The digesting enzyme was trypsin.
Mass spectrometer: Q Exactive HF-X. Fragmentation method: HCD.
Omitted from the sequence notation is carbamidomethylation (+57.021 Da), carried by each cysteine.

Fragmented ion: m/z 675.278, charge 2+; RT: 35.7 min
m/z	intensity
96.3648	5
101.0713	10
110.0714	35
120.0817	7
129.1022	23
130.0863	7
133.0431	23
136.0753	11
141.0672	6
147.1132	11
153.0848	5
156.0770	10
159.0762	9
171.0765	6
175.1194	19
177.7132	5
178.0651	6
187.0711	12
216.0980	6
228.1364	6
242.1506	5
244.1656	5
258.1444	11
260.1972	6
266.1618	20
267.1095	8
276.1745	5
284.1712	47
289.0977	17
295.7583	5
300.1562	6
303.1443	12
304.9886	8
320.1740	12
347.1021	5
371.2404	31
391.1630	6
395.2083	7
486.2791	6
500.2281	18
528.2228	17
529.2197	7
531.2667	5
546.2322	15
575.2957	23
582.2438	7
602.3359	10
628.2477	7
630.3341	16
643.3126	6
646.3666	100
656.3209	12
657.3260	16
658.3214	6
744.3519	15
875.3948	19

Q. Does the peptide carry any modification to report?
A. No, none.

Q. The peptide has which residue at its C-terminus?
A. R (arginine).

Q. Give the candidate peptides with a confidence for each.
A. GECQMEEDPVR [very strong, 99%]

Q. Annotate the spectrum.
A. {"175.1194": "y1 +R", "371.2404": "y3 +PV", "744.3519": "y6 +EED", "875.3948": "y7 +M", "582.2438": "y9^2+ +CQ", "187.0711": "b2 +GE", "347.1021": "b3 +C", "159.0762": "a2", "101.0713": "imm(Q)", "133.0431": "imm(C(cam))"}

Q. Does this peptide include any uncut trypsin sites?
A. It has none.

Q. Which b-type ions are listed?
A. b2 and b3.

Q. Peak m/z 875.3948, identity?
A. You are looking at y7 at m/z 875.3948, which corresponds to the last 7 residues (MEEDPVR), charge 1+.